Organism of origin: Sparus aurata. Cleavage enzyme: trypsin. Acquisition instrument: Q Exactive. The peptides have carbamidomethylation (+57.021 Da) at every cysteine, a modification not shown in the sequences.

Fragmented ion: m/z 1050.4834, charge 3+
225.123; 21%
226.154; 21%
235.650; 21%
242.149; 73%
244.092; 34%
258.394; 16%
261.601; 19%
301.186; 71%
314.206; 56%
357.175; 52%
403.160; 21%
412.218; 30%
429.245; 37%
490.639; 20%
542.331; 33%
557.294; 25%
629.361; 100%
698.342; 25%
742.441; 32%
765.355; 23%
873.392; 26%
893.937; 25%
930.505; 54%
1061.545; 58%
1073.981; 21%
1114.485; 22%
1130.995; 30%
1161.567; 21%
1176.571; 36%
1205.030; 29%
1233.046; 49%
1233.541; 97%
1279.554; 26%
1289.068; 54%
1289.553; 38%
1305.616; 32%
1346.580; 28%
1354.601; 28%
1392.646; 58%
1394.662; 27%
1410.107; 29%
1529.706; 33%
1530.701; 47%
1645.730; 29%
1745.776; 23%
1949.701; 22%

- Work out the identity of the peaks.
  226.154 y2-H2O; 242.149 LQ internal; 244.092 QD internal; 301.186 y3; 314.206 b3; 357.175 LQD internal; 412.218 y4-NH3; 429.245 y4; 542.331 y5; 557.294 b5; 629.361 y6; 742.441 y7; 765.355 y14++; 873.392 y16++; 930.505 y9; 1061.545 y10; 1073.981 y19++; 1130.995 y20++; 1176.571 y11; 1233.046 y22++; 1233.541 y22++ isotope; 1305.616 y12; 1392.646 y13; 1410.107 y25-NH3++; 1529.706 y14; 1530.701 y14 isotope; 1745.776 y16

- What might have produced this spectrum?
  TVLQDQGFNCQLTDHSEDMGMISIQGPK
ID confidence: 0.99

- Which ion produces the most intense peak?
  The identity of the m/z 629.361 peak is y6: the last 6 residues (SIQGPK), charge 1+.

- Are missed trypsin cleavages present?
  Missed cleavages: none.

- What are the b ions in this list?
  b3 and b5.

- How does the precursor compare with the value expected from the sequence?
  Taking 1050.4827 as the calculated m/z, the error equals +0.6 ppm.